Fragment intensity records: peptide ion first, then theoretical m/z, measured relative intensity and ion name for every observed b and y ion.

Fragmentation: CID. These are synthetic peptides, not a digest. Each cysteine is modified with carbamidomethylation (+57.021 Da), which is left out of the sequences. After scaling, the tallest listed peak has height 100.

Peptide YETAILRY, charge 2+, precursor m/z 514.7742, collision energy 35
* productMz = 182.081, rel_int = 8, assignment = y1
* productMz = 293.113, rel_int = 57, assignment = b2
* productMz = 338.182, rel_int = 14, assignment = y2
* productMz = 368.721, rel_int = 3, assignment = y6²⁺
* productMz = 394.161, rel_int = 14, assignment = b3
* productMz = 424.237, rel_int = 30, assignment = b7²⁺
* productMz = 451.266, rel_int = 35, assignment = y3
* productMz = 465.198, rel_int = 8, assignment = b4
* productMz = 564.350, rel_int = 27, assignment = y4
* productMz = 578.282, rel_int = 13, assignment = b5
* productMz = 635.388, rel_int = 21, assignment = y5
* productMz = 691.366, rel_int = 6, assignment = b6
* productMz = 736.435, rel_int = 100, assignment = y6
* productMz = 847.467, rel_int = 22, assignment = b7
* productMz = 865.478, rel_int = 3, assignment = y7

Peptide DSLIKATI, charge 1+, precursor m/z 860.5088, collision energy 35
* productMz = 316.150, rel_int = 43, assignment = b3
* productMz = 429.234, rel_int = 51, assignment = b4
* productMz = 432.282, rel_int = 24, assignment = y4
* productMz = 545.366, rel_int = 100, assignment = y5
* productMz = 557.329, rel_int = 11, assignment = b5
* productMz = 628.366, rel_int = 100, assignment = b6
* productMz = 658.450, rel_int = 4, assignment = y6
* productMz = 729.414, rel_int = 98, assignment = b7
* productMz = 745.482, rel_int = 22, assignment = y7

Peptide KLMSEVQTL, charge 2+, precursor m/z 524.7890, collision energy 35
* productMz = 233.150, rel_int = 48, assignment = y2
* productMz = 242.186, rel_int = 19, assignment = b2
* productMz = 344.689, rel_int = 10, assignment = b6²⁺
* productMz = 361.208, rel_int = 24, assignment = y3
* productMz = 373.227, rel_int = 67, assignment = b3
* productMz = 459.242, rel_int = 100, assignment = b8²⁺
* productMz = 460.259, rel_int = 24, assignment = b4
* productMz = 589.319, rel_int = 33, assignment = y5
* productMz = 676.351, rel_int = 48, assignment = y6
* productMz = 688.370, rel_int = 52, assignment = b6
* productMz = 807.392, rel_int = 5, assignment = y7
* productMz = 816.428, rel_int = 95, assignment = b7
* productMz = 917.476, rel_int = 52, assignment = b8
* productMz = 920.476, rel_int = 38, assignment = y8

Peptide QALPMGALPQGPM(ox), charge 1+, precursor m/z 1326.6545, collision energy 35
* productMz = 545.239, rel_int = 100, assignment = y5
* productMz = 658.323, rel_int = 11, assignment = y6
* productMz = 669.339, rel_int = 2, assignment = b7
* productMz = 782.423, rel_int = 10, assignment = b8
* productMz = 786.381, rel_int = 6, assignment = y8
* productMz = 879.476, rel_int = 1, assignment = b9
* productMz = 1007.534, rel_int = 10, assignment = b10
* productMz = 1014.475, rel_int = 67, assignment = y10
* productMz = 1064.556, rel_int = 15, assignment = b11
* productMz = 1127.559, rel_int = 15, assignment = y11
* productMz = 1161.609, rel_int = 7, assignment = b12
* productMz = 1198.596, rel_int = 1, assignment = y12

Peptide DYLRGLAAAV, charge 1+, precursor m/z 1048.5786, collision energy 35
* productMz = 548.283, rel_int = 8, assignment = b4
* productMz = 605.304, rel_int = 1, assignment = b5
* productMz = 657.404, rel_int = 3, assignment = y7
* productMz = 718.388, rel_int = 2, assignment = b6
* productMz = 770.488, rel_int = 3, assignment = y8
* productMz = 789.425, rel_int = 3, assignment = b7
* productMz = 860.462, rel_int = 5, assignment = b8
* productMz = 931.500, rel_int = 10, assignment = b9
* productMz = 933.552, rel_int = 100, assignment = y9

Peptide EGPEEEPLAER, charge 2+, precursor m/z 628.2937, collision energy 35
* productMz = 304.162, rel_int = 12, assignment = y2
* productMz = 357.693, rel_int = 3, assignment = y6²⁺
* productMz = 375.199, rel_int = 17, assignment = y3
* productMz = 413.167, rel_int = 2, assignment = b4
* productMz = 488.283, rel_int = 3, assignment = y4
* productMz = 535.262, rel_int = 47, assignment = y9²⁺
* productMz = 542.209, rel_int = 6, assignment = b5
* productMz = 563.772, rel_int = 4, assignment = y10²⁺
* productMz = 585.336, rel_int = 100, assignment = y5
* productMz = 671.252, rel_int = 7, assignment = b6
* productMz = 714.378, rel_int = 63, assignment = y6
* productMz = 843.421, rel_int = 23, assignment = y7
* productMz = 881.389, rel_int = 1, assignment = b8
* productMz = 952.426, rel_int = 2, assignment = b9
* productMz = 972.463, rel_int = 2, assignment = y8
* productMz = 1081.468, rel_int = 2, assignment = b10

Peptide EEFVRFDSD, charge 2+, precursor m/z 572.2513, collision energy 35
* productMz = 221.077, rel_int = 25, assignment = y2
* productMz = 259.092, rel_int = 7, assignment = b2
* productMz = 320.140, rel_int = 1, assignment = y5²⁺
* productMz = 336.104, rel_int = 6, assignment = y3
* productMz = 369.674, rel_int = 1, assignment = y6²⁺
* productMz = 404.703, rel_int = 1, assignment = b6²⁺
* productMz = 406.161, rel_int = 6, assignment = b3
* productMz = 443.209, rel_int = 24, assignment = y7²⁺
* productMz = 462.217, rel_int = 3, assignment = b7²⁺
* productMz = 483.172, rel_int = 29, assignment = y4
* productMz = 505.229, rel_int = 11, assignment = b4
* productMz = 505.733, rel_int = 33, assignment = b8²⁺
* productMz = 507.730, rel_int = 5, assignment = y8²⁺
* productMz = 639.273, rel_int = 100, assignment = y5
* productMz = 661.330, rel_int = 10, assignment = b5
* productMz = 738.342, rel_int = 23, assignment = y6
* productMz = 808.399, rel_int = 5, assignment = b6
* productMz = 885.410, rel_int = 33, assignment = y7
* productMz = 923.426, rel_int = 8, assignment = b7
* productMz = 1010.458, rel_int = 3, assignment = b8

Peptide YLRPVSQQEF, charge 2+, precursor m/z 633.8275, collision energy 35
* productMz = 277.155, rel_int = 14, assignment = b2
* productMz = 295.129, rel_int = 3, assignment = y2
* productMz = 358.708, rel_int = 1, assignment = b6²⁺
* productMz = 423.187, rel_int = 5, assignment = y3
* productMz = 433.256, rel_int = 23, assignment = b3
* productMz = 486.767, rel_int = 4, assignment = b8²⁺
* productMz = 495.754, rel_int = 2, assignment = y8²⁺
* productMz = 551.246, rel_int = 100, assignment = y4
* productMz = 552.296, rel_int = 2, assignment = y9²⁺
* productMz = 716.409, rel_int = 4, assignment = b6
* productMz = 834.399, rel_int = 15, assignment = y7
* productMz = 844.468, rel_int = 9, assignment = b7
* productMz = 972.526, rel_int = 11, assignment = b8
* productMz = 990.500, rel_int = 5, assignment = y8
* productMz = 1101.569, rel_int = 4, assignment = b9

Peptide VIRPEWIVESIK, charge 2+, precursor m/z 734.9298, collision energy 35
* productMz = 260.197, rel_int = 11, assignment = y2
* productMz = 347.229, rel_int = 49, assignment = y3
* productMz = 369.261, rel_int = 32, assignment = b3
* productMz = 391.221, rel_int = 13, assignment = b6²⁺
* productMz = 437.755, rel_int = 2, assignment = y7²⁺
* productMz = 447.763, rel_int = 9, assignment = b7²⁺
* productMz = 466.314, rel_int = 4, assignment = b4
* productMz = 476.271, rel_int = 30, assignment = y4
* productMz = 497.298, rel_int = 30, assignment = b8²⁺
* productMz = 502.277, rel_int = 6, assignment = y8²⁺
* productMz = 550.803, rel_int = 6, assignment = y9²⁺
* productMz = 561.819, rel_int = 21, assignment = b9²⁺
* productMz = 575.340, rel_int = 23, assignment = y5
* productMz = 595.356, rel_int = 43, assignment = b5
* productMz = 605.335, rel_int = 45, assignment = b10²⁺
* productMz = 628.854, rel_int = 26, assignment = y10²⁺
* productMz = 661.877, rel_int = 55, assignment = b11²⁺
* productMz = 685.396, rel_int = 21, assignment = y11²⁺
* productMz = 688.424, rel_int = 23, assignment = y6
* productMz = 781.436, rel_int = 34, assignment = b6
* productMz = 874.503, rel_int = 38, assignment = y7
* productMz = 894.520, rel_int = 100, assignment = b7
* productMz = 993.588, rel_int = 79, assignment = b8
* productMz = 1003.546, rel_int = 6, assignment = y8
* productMz = 1100.599, rel_int = 64, assignment = y9
* productMz = 1122.631, rel_int = 96, assignment = b9
* productMz = 1209.663, rel_int = 62, assignment = b10
* productMz = 1256.700, rel_int = 2, assignment = y10
* productMz = 1322.747, rel_int = 94, assignment = b11

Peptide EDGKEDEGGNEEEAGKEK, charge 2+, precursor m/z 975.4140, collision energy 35
* productMz = 276.155, rel_int = 2, assignment = y2
* productMz = 404.250, rel_int = 2, assignment = y3
* productMz = 430.193, rel_int = 3, assignment = b4
* productMz = 461.272, rel_int = 6, assignment = y4
* productMz = 532.309, rel_int = 12, assignment = y5
* productMz = 559.236, rel_int = 3, assignment = b5
* productMz = 638.786, rel_int = 3, assignment = y12²⁺
* productMz = 661.352, rel_int = 9, assignment = y6
* productMz = 674.263, rel_int = 10, assignment = b6
* productMz = 760.821, rel_int = 2, assignment = y14²⁺
* productMz = 790.394, rel_int = 8, assignment = y7
* productMz = 803.305, rel_int = 7, assignment = b7
* productMz = 824.868, rel_int = 5, assignment = y15²⁺
* productMz = 837.840, rel_int = 1, assignment = b16²⁺
* productMz = 853.379, rel_int = 100, assignment = y16²⁺
* productMz = 902.361, rel_int = 20, assignment = b17²⁺
* productMz = 910.893, rel_int = 13, assignment = y17²⁺
* productMz = 917.348, rel_int = 2, assignment = b9
* productMz = 919.437, rel_int = 5, assignment = y8
* productMz = 1033.480, rel_int = 3, assignment = y9
* productMz = 1090.501, rel_int = 8, assignment = y10
* productMz = 1147.523, rel_int = 30, assignment = y11
* productMz = 1160.434, rel_int = 3, assignment = b11
* productMz = 1276.565, rel_int = 37, assignment = y12
* productMz = 1289.476, rel_int = 2, assignment = b12
* productMz = 1391.592, rel_int = 17, assignment = y13
* productMz = 1418.519, rel_int = 5, assignment = b13
* productMz = 1489.556, rel_int = 2, assignment = b14
* productMz = 1520.635, rel_int = 8, assignment = y14
* productMz = 1674.672, rel_int = 3, assignment = b16

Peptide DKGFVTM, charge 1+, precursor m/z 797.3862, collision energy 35
* productMz = 244.129, rel_int = 2, assignment = b2
* productMz = 251.106, rel_int = 4, assignment = y2
* productMz = 301.151, rel_int = 3, assignment = b3
* productMz = 350.174, rel_int = 1, assignment = y3
* productMz = 448.219, rel_int = 23, assignment = b4
* productMz = 497.243, rel_int = 2, assignment = y4
* productMz = 547.287, rel_int = 100, assignment = b5
* productMz = 554.264, rel_int = 4, assignment = y5
* productMz = 648.335, rel_int = 67, assignment = b6
* productMz = 682.359, rel_int = 14, assignment = y6

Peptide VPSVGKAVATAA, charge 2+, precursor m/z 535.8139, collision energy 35
* productMz = 161.092, rel_int = 3, assignment = y2
* productMz = 197.128, rel_int = 7, assignment = b2
* productMz = 262.140, rel_int = 4, assignment = y3
* productMz = 284.160, rel_int = 5, assignment = b3
* productMz = 333.177, rel_int = 6, assignment = y4
* productMz = 383.229, rel_int = 8, assignment = b4
* productMz = 405.248, rel_int = 2, assignment = b9²⁺
* productMz = 437.753, rel_int = 3, assignment = y10²⁺
* productMz = 440.250, rel_int = 2, assignment = b5
* productMz = 455.771, rel_int = 8, assignment = b10²⁺
* productMz = 486.280, rel_int = 100, assignment = y11²⁺
* productMz = 491.290, rel_int = 21, assignment = b11²⁺
* productMz = 503.282, rel_int = 2, assignment = y6
* productMz = 568.345, rel_int = 3, assignment = b6
* productMz = 631.377, rel_int = 2, assignment = y7
* productMz = 639.382, rel_int = 5, assignment = b7
* productMz = 688.399, rel_int = 25, assignment = y8
* productMz = 738.451, rel_int = 14, assignment = b8
* productMz = 787.467, rel_int = 7, assignment = y9
* productMz = 809.488, rel_int = 13, assignment = b9
* productMz = 874.499, rel_int = 24, assignment = y10
* productMz = 910.536, rel_int = 11, assignment = b10
* productMz = 971.552, rel_int = 2, assignment = y11

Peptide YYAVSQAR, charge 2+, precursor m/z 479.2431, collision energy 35
* productMz = 246.156, rel_int = 3, assignment = y2
* productMz = 327.134, rel_int = 42, assignment = b2
* productMz = 374.215, rel_int = 5, assignment = y3
* productMz = 398.171, rel_int = 27, assignment = b3
* productMz = 461.247, rel_int = 40, assignment = y4
* productMz = 497.239, rel_int = 13, assignment = b4
* productMz = 560.315, rel_int = 26, assignment = y5
* productMz = 584.271, rel_int = 2, assignment = b5
* productMz = 631.352, rel_int = 100, assignment = y6
* productMz = 712.330, rel_int = 2, assignment = b6
* productMz = 794.416, rel_int = 3, assignment = y7

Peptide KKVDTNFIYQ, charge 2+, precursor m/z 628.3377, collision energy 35
* productMz = 257.197, rel_int = 2, assignment = b2
* productMz = 310.140, rel_int = 62, assignment = y2
* productMz = 356.266, rel_int = 4, assignment = b3
* productMz = 423.224, rel_int = 4, assignment = y3
* productMz = 471.293, rel_int = 21, assignment = b4
* productMz = 473.771, rel_int = 3, assignment = b8²⁺
* productMz = 555.303, rel_int = 35, assignment = b9²⁺
* productMz = 564.290, rel_int = 3, assignment = y9²⁺
* productMz = 570.292, rel_int = 6, assignment = y4
* productMz = 572.340, rel_int = 5, assignment = b5
* productMz = 684.335, rel_int = 3, assignment = y5
* productMz = 686.383, rel_int = 8, assignment = b6
* productMz = 785.383, rel_int = 10, assignment = y6
* productMz = 833.452, rel_int = 17, assignment = b7
* productMz = 900.410, rel_int = 2, assignment = y7
* productMz = 946.536, rel_int = 100, assignment = b8
* productMz = 999.478, rel_int = 4, assignment = y8
* productMz = 1109.599, rel_int = 60, assignment = b9
* productMz = 1127.573, rel_int = 5, assignment = y9